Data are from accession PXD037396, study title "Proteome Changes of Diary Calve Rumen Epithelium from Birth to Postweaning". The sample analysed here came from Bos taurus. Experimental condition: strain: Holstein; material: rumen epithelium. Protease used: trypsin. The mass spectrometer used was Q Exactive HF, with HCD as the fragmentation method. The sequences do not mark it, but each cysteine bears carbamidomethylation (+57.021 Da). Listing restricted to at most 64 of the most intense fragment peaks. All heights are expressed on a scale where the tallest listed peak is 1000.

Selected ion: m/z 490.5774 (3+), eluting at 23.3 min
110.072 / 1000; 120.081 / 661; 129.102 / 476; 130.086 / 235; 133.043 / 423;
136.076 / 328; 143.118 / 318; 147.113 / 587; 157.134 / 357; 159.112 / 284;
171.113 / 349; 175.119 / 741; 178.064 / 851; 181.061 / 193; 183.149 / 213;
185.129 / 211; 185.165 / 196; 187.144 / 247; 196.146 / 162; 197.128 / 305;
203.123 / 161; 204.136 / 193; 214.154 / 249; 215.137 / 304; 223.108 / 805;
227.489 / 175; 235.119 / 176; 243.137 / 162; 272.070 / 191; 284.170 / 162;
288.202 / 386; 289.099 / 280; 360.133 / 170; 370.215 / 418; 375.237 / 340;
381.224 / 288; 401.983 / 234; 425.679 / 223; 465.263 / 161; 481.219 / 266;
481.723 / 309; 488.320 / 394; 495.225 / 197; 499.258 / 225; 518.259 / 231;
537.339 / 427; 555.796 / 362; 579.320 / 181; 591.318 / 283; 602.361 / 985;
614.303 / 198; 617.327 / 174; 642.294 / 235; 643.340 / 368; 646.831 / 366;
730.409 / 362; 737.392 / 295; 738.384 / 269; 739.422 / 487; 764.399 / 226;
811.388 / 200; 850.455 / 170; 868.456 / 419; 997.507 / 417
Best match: CQALEEHNLSLR
Confidence in the match: 99%
Modified residues: only the fixed ones; Elemental formula: C60H100N20O21S; Calculated monoisotopic mass: 1468.7093 Da; Mass error: +0.8 ppm; Source protein: POF1B actin binding protein (POF1B, A0A3Q1M9P6)
Peak labels: 175.119: y1; 288.202: y2; 375.237: y3; 488.320: y4; 602.361: y5; 739.422: y6; 370.215: y6++; 868.456: y7; 997.507: y8; 499.258: y8++; 555.796: y9++; 591.318: y10++; 289.099: b2; 360.133: b3; 850.455: y7-H2O; 646.831: y11-NH3++; 272.070: b2-NH3; 425.679: b7-H2O++; 133.043: a1; 110.072: H immonium